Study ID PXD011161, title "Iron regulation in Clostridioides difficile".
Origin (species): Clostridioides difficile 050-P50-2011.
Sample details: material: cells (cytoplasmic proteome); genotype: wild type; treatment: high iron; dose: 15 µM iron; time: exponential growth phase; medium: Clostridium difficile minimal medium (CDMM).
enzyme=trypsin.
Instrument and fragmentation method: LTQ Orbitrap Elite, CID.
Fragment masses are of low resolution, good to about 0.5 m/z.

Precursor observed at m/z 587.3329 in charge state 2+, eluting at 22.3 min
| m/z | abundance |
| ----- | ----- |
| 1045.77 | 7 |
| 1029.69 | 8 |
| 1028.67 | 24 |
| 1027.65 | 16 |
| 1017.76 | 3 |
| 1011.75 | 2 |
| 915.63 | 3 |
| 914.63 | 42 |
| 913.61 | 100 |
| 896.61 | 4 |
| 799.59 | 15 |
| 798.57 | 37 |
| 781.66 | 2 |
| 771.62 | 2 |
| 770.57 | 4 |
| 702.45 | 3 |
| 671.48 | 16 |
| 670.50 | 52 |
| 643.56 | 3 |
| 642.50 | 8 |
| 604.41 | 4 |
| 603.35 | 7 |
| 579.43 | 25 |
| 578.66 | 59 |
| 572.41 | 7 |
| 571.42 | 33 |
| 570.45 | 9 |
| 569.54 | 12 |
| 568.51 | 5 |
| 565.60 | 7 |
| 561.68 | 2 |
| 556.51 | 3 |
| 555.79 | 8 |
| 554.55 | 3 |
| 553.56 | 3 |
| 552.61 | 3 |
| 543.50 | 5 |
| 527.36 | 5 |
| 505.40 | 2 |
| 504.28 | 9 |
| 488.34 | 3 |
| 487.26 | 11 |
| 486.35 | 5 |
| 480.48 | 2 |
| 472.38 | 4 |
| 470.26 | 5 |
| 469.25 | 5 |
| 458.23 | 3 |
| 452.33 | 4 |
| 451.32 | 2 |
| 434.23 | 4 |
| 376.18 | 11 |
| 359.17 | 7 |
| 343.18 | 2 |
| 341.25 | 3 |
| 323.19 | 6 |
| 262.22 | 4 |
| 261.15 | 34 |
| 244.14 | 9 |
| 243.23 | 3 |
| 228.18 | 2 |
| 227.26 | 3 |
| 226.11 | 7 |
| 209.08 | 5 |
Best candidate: RLTTVVQDNK (near certain)
Error: -0.1 ppm | Share of listed intensity explained: 72% | Backbone bonds with an ion: 7 of 9 | Measured neutral mass: 1172.651 Da | Order not shown by the fragments: L2-T4
Peak annotations: 913.61 = b8, 578.66 = precursor-18^2, 670.50 = b6, 914.63 = b8 isotope, 798.57 = b7, 261.15 = y2, 571.42 = b5, 1027.65 = b9, 671.48 = b6 isotope, 799.59 = b7 isotope, 487.26 = y4-17, 376.18 = y3, 504.28 = y4, 244.14 = y2-17, 642.50 = a6, 603.35 = y5, 572.41 = b5 isotope, 359.17 = y3-17, 486.35 = y4-18, 472.38 = b4, 770.57 = a7, 896.61 = b8-17, 604.41 = y5 isotope, 1017.76 = y9, 488.34 = y4-17 isotope, 243.23 = y2-18, 702.45 = y6, 505.40 = y4 isotope